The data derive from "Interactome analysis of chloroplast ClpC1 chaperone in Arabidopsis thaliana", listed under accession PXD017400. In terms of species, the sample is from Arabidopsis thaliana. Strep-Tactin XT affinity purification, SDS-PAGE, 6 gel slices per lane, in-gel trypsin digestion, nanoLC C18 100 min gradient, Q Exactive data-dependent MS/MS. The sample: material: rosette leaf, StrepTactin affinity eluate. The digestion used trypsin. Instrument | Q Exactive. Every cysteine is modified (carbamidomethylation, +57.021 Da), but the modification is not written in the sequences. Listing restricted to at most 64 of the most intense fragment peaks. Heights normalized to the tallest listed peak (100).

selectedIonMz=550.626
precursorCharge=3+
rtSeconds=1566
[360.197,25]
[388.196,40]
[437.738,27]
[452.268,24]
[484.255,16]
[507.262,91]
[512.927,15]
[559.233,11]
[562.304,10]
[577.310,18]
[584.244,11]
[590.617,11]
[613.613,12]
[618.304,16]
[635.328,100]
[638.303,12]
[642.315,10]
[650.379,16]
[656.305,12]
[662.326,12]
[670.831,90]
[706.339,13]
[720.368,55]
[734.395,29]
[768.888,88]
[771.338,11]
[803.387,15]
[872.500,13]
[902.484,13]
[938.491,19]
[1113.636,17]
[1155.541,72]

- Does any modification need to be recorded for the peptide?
  No, there is none to report.

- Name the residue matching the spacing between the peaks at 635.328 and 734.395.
  The observed gap, 99.067, agrees with the residue mass of valine (V), 99.068.

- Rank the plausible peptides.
  IPVGKGCGFVQFANR
ID confidence: almost certain

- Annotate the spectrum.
  360.197: y3, 507.262: y4, 512.927: y14^3+, 618.304: y5-17, 635.328: y5, 642.315: y11^2+, 662.326: y12-17^2+, 670.831: y12^2+, 720.368: y13^2+, 734.395: y6, 768.888: y14^2+, 938.491: y8, 1155.541: y10